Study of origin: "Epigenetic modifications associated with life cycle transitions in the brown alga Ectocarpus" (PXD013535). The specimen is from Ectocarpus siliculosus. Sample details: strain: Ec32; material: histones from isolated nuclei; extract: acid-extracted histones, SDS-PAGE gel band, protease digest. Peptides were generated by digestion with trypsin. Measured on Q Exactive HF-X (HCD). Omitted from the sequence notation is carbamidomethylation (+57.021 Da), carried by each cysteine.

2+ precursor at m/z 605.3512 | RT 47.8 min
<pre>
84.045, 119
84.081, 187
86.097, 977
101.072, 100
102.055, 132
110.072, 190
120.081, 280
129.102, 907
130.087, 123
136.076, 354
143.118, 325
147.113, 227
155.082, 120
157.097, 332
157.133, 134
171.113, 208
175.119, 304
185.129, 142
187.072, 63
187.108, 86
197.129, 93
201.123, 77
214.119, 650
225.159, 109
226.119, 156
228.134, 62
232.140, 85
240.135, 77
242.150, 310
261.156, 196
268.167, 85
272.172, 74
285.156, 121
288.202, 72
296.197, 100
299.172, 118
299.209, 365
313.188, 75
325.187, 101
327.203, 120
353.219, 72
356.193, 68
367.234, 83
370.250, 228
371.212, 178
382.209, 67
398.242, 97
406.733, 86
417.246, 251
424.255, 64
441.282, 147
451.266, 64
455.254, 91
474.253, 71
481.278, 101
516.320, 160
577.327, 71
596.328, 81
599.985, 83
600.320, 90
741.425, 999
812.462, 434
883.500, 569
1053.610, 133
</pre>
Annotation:
* 147.113 = y1
* 261.156 = y2
* 417.246 = y4
* 741.425 = y7
* 371.212 = y7²⁺
* 812.462 = y8
* 406.733 = y8²⁺
* 883.500 = y9
* 1053.610 = y11
* 157.097 = b2
* 214.119 = b3
* 327.203 = b4
* 398.242 = b5
* 130.087 = y1-NH3
* 451.266 = b6-H2O
* 129.102 = a2
* 299.209 = a4
* 143.118 = internal-GL-CO
* 157.133 = internal-LA-CO
* 171.113 = internal-GL
* 185.129 = internal-LA
* 226.119 = internal-PQ
* 228.134 = internal-QV
* 240.135 = internal-AAP
* 242.150 = internal-GLA
* 285.156 = internal-QVG
* 313.188 = internal-GLAA
* 325.187 = internal-PQV
* 353.219 = internal-LAAP
* 382.209 = internal-PQVG
* 481.278 = internal-PQVGV
* 84.045 = immonium Q-NH3
* 84.081 = immonium K-NH3
* 86.097 = immonium L/I
* 101.072 = immonium Q
Best hit: GVGLAAPQVGVNK
Probability: 99%
Mods: none | Calculated monoisotopic mass: 1208.6877 Da | Share of listed intensity explained: 72% | Cleavages seen: 8 of 12 | Source protein: Peptide deformylase (Esi_0060_0046, D8LQR4) | Position in protein: 133-145 | Organism: Ectocarpus siliculosus | Measured neutral mass: 1208.688 Da | Order not fixed by the main ion series: G1-V2, P7-V9, G10-V11